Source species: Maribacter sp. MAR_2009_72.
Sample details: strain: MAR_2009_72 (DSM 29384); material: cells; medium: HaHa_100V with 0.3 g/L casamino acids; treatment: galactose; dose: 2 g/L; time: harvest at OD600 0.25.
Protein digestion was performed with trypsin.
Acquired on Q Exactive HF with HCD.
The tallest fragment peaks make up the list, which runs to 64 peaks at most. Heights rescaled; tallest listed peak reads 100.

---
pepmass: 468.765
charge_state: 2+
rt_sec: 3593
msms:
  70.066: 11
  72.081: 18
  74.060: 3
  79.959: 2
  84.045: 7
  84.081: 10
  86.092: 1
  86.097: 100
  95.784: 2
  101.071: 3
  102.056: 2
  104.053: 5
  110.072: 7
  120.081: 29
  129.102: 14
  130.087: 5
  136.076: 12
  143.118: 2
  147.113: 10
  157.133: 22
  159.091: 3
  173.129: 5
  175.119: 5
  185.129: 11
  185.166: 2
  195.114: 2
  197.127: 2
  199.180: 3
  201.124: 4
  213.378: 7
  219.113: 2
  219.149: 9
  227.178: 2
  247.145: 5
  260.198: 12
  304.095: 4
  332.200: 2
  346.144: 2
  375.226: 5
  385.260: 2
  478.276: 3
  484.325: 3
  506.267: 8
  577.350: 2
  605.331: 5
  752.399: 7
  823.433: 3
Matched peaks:
  72.08 imm V
  84.08 imm K-17
  86.10 imm L/I
  104.05 imm M
  120.08 imm F
  129.10 y1-18
  130.09 y1-17
  147.11 y1
  157.13 a2
  185.13 b2
  219.11 AF internal
  219.15 FV-28 internal
  247.15 FV internal
  260.20 y2
  332.20 b3
  346.14 VMD internal
  375.23 y3
  506.27 y4
  605.33 y5
  752.40 y6
  823.43 y7
Best match: LAFVMDLK (confident)
Theoretical neutral mass: 935.5150 Da
Share of listed intensity explained: 74%
Backbone bonds with an ion: 7 of 7